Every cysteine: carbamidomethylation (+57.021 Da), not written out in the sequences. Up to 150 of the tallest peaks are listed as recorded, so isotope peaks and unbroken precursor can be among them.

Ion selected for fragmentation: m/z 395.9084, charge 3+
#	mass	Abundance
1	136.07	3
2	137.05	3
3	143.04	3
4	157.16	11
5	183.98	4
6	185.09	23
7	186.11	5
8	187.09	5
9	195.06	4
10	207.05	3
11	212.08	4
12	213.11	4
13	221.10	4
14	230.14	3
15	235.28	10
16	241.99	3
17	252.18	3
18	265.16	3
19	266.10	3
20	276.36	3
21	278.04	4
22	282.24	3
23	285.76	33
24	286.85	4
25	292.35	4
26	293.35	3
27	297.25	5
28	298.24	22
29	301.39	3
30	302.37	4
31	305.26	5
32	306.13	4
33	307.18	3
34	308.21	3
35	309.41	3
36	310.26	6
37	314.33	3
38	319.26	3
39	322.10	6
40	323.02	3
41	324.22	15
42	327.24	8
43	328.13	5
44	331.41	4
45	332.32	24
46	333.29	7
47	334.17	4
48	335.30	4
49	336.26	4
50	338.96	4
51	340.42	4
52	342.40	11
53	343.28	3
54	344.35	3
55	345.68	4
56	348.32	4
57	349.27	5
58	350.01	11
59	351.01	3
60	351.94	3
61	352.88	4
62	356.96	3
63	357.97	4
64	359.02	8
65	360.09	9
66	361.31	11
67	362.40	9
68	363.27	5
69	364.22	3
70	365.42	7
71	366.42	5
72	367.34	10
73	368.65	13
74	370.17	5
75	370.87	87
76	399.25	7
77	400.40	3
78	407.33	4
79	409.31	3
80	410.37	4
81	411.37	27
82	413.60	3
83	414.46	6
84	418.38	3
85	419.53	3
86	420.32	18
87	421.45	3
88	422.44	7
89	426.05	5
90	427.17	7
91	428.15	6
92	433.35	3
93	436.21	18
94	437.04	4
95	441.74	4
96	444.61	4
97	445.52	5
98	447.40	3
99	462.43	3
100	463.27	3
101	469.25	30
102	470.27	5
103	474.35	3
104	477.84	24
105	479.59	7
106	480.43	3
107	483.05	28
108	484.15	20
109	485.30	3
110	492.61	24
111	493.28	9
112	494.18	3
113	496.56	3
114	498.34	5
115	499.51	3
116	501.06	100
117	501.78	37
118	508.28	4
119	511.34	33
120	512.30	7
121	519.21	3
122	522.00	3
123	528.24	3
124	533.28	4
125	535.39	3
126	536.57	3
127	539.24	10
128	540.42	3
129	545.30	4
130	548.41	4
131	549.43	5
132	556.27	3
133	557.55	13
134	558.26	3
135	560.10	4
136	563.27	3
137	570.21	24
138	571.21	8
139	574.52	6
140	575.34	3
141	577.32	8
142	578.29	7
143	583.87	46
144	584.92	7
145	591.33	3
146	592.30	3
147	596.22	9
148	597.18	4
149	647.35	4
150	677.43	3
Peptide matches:
#1 ALK[Label:13C(6)15N(2)]DPNQLIR[Label:13C(6)15N(4)]	confident, 99%
Formula: C39[13C]12H90N10[15N]6O15
Theoretical neutral mass: 1184.6996 Da
Error: +3.2 ppm
Bonds covered: 5 of 9
From protein: AP-3 complex subunit beta-1 (AP3B1, O00203)
Residues: 123-132
Neutral mass: 1184.703 Da
Fragment ions: 157.16 a2, 185.09 y1 or b2, 298.24 y2, 324.22 b6 2+, 327.24 y5 2+, 411.37 y3, 436.21 b4, 437.04 b4 13C, 501.06 y8 2+ or b9 2+, 533.28 b5, 539.24 y4, 540.42 y4 13C, 647.35 b6

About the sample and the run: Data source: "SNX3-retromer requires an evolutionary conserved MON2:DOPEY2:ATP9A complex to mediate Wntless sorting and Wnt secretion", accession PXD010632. The specimen is from Homo sapiens. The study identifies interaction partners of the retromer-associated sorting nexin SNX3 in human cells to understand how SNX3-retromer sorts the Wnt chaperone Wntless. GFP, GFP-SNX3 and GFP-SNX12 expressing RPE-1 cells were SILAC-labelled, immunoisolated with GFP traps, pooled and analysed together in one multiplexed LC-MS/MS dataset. The sample: strain: RPE-1; material: cell lysate; extract: GFP nanotrap immunoprecipitation; silac channels: GFP (light), GFP-SNX3 (medium), GFP-SNX12 (heavy). Enzyme: trypsin. Fragment spectra were generated by CID and measured on LTQ Orbitrap Velos. The fragment scans are low resolution (about ±0.5 m/z).